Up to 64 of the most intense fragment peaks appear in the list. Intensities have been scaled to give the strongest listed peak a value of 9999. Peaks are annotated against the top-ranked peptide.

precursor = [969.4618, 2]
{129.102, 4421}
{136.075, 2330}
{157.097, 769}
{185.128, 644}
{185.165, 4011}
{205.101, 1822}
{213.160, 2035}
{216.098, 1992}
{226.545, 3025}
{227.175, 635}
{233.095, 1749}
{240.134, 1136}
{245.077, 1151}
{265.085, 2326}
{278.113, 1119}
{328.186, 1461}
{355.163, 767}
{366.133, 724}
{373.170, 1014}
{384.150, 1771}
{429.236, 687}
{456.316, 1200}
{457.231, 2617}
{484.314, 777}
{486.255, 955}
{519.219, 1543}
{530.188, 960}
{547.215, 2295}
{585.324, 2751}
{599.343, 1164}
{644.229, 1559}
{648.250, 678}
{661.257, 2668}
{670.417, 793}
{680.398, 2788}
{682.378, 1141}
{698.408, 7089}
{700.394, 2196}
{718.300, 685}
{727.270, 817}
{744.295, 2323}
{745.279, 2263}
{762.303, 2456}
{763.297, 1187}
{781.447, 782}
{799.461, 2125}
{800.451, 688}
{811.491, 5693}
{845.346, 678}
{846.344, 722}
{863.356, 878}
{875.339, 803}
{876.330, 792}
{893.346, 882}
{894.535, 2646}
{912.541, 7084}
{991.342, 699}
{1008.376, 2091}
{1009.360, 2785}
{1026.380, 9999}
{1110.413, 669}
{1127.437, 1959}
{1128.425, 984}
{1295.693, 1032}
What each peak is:
m/z 136.075: imm. Y
m/z 185.165: a2
m/z 205.101: internal TM-CO
m/z 213.160: b2
m/z 216.098: internal NT
m/z 227.175: internal IL
m/z 233.095: internal TM
m/z 245.077: internal DE
m/z 265.085: y2
m/z 278.113: internal NY
m/z 328.186: b3
m/z 355.163: internal DEK-H2O
m/z 366.133: y3
m/z 373.170: internal DEK
m/z 384.150: internal PGDN
m/z 429.236: a4
m/z 456.316: internal KILT
m/z 457.231: b4
m/z 484.314: internal EKIL
m/z 486.255: internal DEKI
m/z 547.215: internal PGDNY
m/z 585.324: b5
m/z 661.257: internal PGDNYN
m/z 670.417: a6
m/z 680.398: b6-H2O
m/z 698.408: b6
m/z 811.491: b7
m/z 894.535: b8-H2O
m/z 912.541: b8
m/z 1008.376: y9-H2O
m/z 1009.360: y9-NH3
m/z 1026.380: y9
m/z 1110.413: y10-NH3
m/z 1127.437: y10
m/z 1295.693: b12
Rank 1: LVDEKILTPGDNYNTMD [0.99]
Monoisotopic mass: 1936.9088 Da; Precursor error: +0.1 ppm; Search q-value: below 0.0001; Species: Fervidobacterium pennivorans; Residues the ladder does not order: L1-V2, P9-N12, Y13-N14, M16-D17

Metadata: Sample source (organism): Fervidobacterium pennivorans DSM 9078. The protein sample was treated with trypsin for digestion. Recorded on Orbitrap Exploris 480.